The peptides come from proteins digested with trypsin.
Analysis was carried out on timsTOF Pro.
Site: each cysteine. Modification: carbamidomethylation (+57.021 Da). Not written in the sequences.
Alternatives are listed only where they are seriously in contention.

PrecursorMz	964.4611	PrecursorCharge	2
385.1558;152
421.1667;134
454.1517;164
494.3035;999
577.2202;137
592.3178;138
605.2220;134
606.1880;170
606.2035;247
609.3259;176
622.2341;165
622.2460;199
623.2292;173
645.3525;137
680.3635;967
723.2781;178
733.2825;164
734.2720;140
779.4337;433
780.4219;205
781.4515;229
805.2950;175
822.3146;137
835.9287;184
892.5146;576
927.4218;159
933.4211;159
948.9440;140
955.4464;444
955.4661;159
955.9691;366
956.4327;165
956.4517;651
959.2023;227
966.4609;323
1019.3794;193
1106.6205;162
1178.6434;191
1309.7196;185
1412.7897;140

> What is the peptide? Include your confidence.
QESYDQADVLVADPHLK (prob. 0.99)

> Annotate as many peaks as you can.
494.3035 is y_4 | 592.3178 is y_5-NH3 | 605.2220 is b_5-H2O | 606.2035 is b_5-NH3 | 609.3259 is y_5 | 623.2292 is b_5 | 680.3635 is y_6 | 733.2825 is b_6-H2O | 734.2720 is b_6-NH3 | 779.4337 is y_7 | 805.2950 is b_7-NH3 | 822.3146 is b_7 | 835.9287 is y_15²⁺ | 892.5146 is y_8 | 955.4661 is p-H2O²⁺ | 955.9691 is p-NH3²⁺ | 1019.3794 is b_9-NH3 | 1106.6205 is y_10

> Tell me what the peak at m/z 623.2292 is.
The signal at m/z 623.2292 corresponds to b_5, namely the first 5 residues (QESYD), charge 1+.